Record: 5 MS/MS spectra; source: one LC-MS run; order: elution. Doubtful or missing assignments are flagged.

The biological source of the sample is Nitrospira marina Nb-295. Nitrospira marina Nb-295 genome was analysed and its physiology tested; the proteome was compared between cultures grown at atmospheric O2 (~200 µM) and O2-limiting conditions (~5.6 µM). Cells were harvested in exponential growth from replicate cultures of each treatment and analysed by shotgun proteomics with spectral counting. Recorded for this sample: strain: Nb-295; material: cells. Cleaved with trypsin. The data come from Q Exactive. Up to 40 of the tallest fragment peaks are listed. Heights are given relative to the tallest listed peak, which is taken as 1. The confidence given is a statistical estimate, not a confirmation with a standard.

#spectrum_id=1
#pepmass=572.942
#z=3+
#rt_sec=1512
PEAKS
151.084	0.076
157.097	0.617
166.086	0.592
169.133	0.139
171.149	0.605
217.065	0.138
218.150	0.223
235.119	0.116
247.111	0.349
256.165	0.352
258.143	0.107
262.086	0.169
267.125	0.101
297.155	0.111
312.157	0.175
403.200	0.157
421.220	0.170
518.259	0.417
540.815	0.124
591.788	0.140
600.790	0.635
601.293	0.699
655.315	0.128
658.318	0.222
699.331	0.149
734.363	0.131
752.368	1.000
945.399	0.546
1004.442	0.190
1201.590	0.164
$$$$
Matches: {"GVVM[Oxidation]NPVDHPHGGGEGK[Methyl]": "less likely, 35%", "GVVM[Oxidation]NPVDHPHGGGE[Methyl]GK": "less likely, 35%", "something else": "less likely, 30%"}
Fragment matches under the best match: {"157.097": "b2", "218.150": "y2", "235.119": "int. HP", "247.111": "int. VM[Oxidation]", "256.165": "b3", "262.086": "int. M[Oxidation]N", "312.157": "int. PVD", "403.200": "b4", "518.259": "y6", "591.788": "y12-H2O++", "600.790": "y12++", "601.293": "y12++ M+1", "655.315": "y7", "734.363": "y8-H2O", "752.368": "y8"}

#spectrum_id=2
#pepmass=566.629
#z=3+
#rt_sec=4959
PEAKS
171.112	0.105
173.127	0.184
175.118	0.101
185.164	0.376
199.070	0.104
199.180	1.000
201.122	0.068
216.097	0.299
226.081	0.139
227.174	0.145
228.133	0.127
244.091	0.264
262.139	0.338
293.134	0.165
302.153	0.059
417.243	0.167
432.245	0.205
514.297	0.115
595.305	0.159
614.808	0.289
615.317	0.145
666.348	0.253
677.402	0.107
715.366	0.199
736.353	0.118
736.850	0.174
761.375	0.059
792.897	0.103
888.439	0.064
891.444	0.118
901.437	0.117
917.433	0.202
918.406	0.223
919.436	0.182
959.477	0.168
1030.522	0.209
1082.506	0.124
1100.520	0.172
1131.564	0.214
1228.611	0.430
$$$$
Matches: unassigned

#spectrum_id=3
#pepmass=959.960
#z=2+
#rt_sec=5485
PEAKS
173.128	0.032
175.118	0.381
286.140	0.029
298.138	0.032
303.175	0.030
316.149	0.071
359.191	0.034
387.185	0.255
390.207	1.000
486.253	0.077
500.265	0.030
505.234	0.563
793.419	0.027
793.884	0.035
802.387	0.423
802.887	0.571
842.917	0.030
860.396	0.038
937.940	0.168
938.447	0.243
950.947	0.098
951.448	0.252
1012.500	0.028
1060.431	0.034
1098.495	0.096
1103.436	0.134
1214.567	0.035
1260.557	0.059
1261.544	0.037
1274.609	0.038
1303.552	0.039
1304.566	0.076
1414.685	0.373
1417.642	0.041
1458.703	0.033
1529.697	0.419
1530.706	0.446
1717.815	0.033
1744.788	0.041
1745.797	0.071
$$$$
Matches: no reliable match

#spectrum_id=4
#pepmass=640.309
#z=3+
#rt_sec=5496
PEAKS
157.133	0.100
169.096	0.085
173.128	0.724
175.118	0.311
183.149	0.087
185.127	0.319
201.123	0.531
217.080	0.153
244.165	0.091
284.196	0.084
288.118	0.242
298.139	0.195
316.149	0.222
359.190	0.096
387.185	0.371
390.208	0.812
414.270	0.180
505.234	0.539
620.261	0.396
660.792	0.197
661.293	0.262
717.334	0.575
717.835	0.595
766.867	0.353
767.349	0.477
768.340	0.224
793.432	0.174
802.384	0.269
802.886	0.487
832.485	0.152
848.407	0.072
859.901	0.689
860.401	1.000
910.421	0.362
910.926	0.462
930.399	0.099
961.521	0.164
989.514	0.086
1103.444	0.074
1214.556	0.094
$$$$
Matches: {"VTEAVVTVPAYFDDSQR + a sodium ion in place of a proton (+21.982 Da) (site open)": "about even, 40%", "something else": "about even, 60%"}
Fragment matches: {"173.128": "a2", "175.118": "y1", "201.123": "b2", "390.208": "y3", "505.234": "y4", "620.261": "y5", "859.901": "y15++", "860.401": "y15++ M+1", "910.421": "y16++", "910.926": "y16++ M+1", "930.399": "y7"}

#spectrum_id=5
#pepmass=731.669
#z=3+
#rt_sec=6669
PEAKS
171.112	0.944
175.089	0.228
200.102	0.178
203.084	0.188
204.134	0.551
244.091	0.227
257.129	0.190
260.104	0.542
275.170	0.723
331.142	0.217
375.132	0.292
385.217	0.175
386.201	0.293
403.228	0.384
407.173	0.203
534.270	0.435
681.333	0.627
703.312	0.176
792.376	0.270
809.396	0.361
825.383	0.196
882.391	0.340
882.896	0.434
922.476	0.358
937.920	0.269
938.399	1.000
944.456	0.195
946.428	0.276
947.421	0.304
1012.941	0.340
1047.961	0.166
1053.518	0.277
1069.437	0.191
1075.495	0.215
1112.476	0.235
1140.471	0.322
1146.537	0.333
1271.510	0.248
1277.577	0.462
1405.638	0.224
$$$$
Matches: unknown